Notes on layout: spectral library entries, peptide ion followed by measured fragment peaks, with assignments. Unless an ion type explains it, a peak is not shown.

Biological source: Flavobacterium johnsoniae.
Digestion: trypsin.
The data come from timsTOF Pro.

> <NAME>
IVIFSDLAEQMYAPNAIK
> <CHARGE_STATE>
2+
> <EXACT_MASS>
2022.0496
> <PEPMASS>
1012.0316
mass | Abundance % | Annotation
213.161 | 3 | b2
283.139 | 6 | int. APN
316.149 | 4 | int. SDL
326.246 | 4 | b3
350.133 | 4 | int. FSD
360.229 | 3 | int. VIF
463.219 | 13 | int. IFSD
473.313 | 17 | b4
542.329 | 100 | y5
560.343 | 4 | b5
613.362 | 47 | y6
657.360 | 6 | b6-H2O
675.370 | 23 | b6
776.430 | 26 | y7
788.459 | 10 | b7
831.502 | 5 | a8
859.490 | 12 | b8
907.471 | 34 | y8
988.537 | 9 | b9
1035.535 | 33 | y9
1116.600 | 7 | b10
1147.553 | 4 | y10-NH3
1164.568 | 19 | y10
1235.613 | 29 | y11
1481.736 | 4 | b13
1550.771 | 11 | y14
Confidence in the match: confident

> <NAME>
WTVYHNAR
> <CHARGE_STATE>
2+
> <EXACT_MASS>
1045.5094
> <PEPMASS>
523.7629
mass | Abundance % | Annotation
270.122 | 6 | b2-H2O
288.136 | 14 | b2
380.199 | 5 | y6^2+
497.260 | 43 | y4
501.248 | 30 | int. TVYH
643.294 | 17 | y5-NH3
660.324 | 100 | y5
759.390 | 99 | y6
860.431 | 29 | y7
Confidence in the match: confident

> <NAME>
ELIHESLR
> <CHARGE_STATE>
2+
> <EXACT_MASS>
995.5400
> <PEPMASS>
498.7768
mass | Abundance % | Annotation
215.136 | 4 | a2
243.132 | 15 | b2
321.170 | 23 | y5^2+
358.215 | 8 | y3-NH3
375.229 | 4 | y3
377.714 | 9 | y6^2+
434.259 | 12 | y7^2+
504.279 | 55 | y4
641.334 | 100 | y5
709.355 | 6 | b6
754.418 | 51 | y6
867.500 | 11 | y7
996.551 | 95 | parent
Confidence in the match: confident